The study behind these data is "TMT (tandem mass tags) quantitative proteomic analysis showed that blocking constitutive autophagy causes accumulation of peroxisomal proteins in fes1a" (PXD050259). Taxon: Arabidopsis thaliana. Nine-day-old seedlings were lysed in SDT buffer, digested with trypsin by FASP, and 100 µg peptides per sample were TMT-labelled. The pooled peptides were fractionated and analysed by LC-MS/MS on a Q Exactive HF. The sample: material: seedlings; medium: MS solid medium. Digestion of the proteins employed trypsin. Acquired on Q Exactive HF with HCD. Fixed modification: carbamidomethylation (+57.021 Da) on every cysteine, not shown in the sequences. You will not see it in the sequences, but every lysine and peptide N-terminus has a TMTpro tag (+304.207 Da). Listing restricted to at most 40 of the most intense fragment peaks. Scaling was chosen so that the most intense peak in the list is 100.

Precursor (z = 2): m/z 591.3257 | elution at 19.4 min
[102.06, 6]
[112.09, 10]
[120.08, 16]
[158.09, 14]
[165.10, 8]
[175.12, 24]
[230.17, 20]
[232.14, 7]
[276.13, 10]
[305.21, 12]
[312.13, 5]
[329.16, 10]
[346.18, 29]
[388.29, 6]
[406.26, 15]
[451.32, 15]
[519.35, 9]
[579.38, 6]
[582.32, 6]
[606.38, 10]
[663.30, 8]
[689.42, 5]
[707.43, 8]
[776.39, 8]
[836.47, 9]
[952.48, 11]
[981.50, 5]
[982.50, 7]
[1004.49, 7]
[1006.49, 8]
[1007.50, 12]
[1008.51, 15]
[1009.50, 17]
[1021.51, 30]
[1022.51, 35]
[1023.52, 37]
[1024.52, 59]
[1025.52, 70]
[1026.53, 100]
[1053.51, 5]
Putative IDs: {"TISTENGR": 0.99}
PTMs: only the fixed ones
Precursor mass error: -0.3 ppm
Share of listed intensity explained: 27%
Backbone bonds with an ion: 7 of 7
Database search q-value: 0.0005
Order not shown by the fragments: none
Annotation: imm. E = 102.06; imm. R-NH3 = 112.09; y1-NH3 = 158.09; y1 = 175.12; y2 = 232.14; cleaved tag = 305.21; y3-NH3 = 329.16; y3 = 346.18; b1 = 406.26; b2 = 519.35; prec-H2O 2+ = 582.32; b3 = 606.38; y6 = 663.30; b4-H2O = 689.42; b4 = 707.43; y7 = 776.39; b5 = 836.47